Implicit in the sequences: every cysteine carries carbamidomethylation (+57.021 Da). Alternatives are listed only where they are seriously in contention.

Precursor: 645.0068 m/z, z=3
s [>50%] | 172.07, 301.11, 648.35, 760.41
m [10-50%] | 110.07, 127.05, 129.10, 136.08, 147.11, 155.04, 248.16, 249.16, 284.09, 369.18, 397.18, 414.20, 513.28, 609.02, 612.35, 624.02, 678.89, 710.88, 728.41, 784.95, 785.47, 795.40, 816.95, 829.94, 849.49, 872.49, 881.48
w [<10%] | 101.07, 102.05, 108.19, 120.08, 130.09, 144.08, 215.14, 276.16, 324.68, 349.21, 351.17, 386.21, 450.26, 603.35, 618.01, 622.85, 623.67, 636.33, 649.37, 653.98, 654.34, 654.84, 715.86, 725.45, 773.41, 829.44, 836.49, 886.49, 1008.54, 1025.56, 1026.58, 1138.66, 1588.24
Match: GNEIVLRQDIM(ox)PTTTTK (almost certain)
Modified residues: oxidation on M11
Elemental formula: C81H141N23O29S
Calculated mass: 1931.9986 Da
Precursor mass error: -0.0 ppm
Bond coverage: 13 of 16
Organism: Homo sapiens
Stretches of unproven order: G1-N2, R7-D9
Ions assigned: imm. Q at 101.07, imm. E at 102.05, y1-H2O at 129.10, y1-NH3 at 130.09, a2 at 144.08, y1 at 147.11, b2-NH3 at 155.04, b2 at 172.07, y2 at 248.16, y5++ at 276.16, b3-NH3 at 284.09, b3 at 301.11, y6++ at 324.68, y3 at 349.21, b4-NH3 at 397.18, b4 at 414.20, y4 at 450.26, b9++ at 513.28, p-CH4SO+++ at 623.67, y6 at 648.35, y11++ at 654.34, y11++ M+1 at 654.84, y12++ at 710.88, y13-CH4SO++ at 728.41, y13++ at 760.41, y14-CH4SO++ at 784.95, y7 at 795.40, y14++ at 816.95, y15++ at 881.48

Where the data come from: The sample was sourced from Homo sapiens. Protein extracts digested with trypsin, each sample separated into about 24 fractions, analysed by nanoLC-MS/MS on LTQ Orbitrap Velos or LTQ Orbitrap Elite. Proteins were proteolysed with trypsin. Dissociation method: HCD.